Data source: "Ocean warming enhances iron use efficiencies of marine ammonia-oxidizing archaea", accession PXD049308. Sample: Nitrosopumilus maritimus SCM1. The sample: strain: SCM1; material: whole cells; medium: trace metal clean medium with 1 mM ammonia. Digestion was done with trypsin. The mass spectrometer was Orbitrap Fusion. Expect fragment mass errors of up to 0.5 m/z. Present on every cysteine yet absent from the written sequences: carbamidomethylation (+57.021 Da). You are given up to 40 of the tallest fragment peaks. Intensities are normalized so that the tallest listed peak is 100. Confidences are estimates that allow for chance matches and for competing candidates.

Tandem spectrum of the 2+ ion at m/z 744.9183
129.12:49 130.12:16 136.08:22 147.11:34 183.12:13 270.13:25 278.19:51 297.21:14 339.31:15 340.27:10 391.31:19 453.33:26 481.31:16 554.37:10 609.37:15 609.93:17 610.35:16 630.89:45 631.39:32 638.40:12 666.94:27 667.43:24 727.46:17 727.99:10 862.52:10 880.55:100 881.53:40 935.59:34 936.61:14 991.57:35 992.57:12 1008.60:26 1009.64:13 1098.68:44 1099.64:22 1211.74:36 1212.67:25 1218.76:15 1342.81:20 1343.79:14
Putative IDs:
1. GVGGPIKPASAYLMK - 99%
Modified residues: none; Molecular formula: C68H113N17O18S; Protein match: Myo-inositol-1-phosphate synthase (Nmar_0649, A9A3B6); Measured neutral mass: 1487.822 Da; Residues the ladder does not order: G1-V2, P5-I6, P8-A11
Assigned peaks:
129.12 49 a(2)
130.12 16 unknown
136.08 22 imm Y
147.11 34 y(1)
183.12 13 unknown
270.13 25 unknown
278.19 51 y(2)
297.21 14 unknown
339.31 15 unknown
340.27 10 unknown
391.31 19 y(3)
453.33 26 a(6)
481.31 16 b(6)
554.37 10 y(4)
609.37 15 b(7)
609.93 17 y(11) 2+
610.35 16 unknown
630.89 45 unknown
631.39 32 unknown
638.40 12 y(12) 2+
666.94 27 y(13) 2+
667.43 24 unknown
727.46 17 unknown
727.99 10 unknown
862.52 10 y(8)-H2O
880.55 100 y(8)
881.53 40 y(8) isotope
935.59 34 b(11)
936.61 14 b(11) isotope
991.57 35 y(9)-NH3
992.57 12 y(9)-NH3 isotope
1008.60 26 y(9)
1009.64 13 y(9) isotope
1098.68 44 b(12)
1099.64 22 b(12) isotope
1211.74 36 b(13)
1212.67 25 b(13) isotope
1218.76 15 y(11)
1342.81 20 b(14)
1343.79 14 b(14) isotope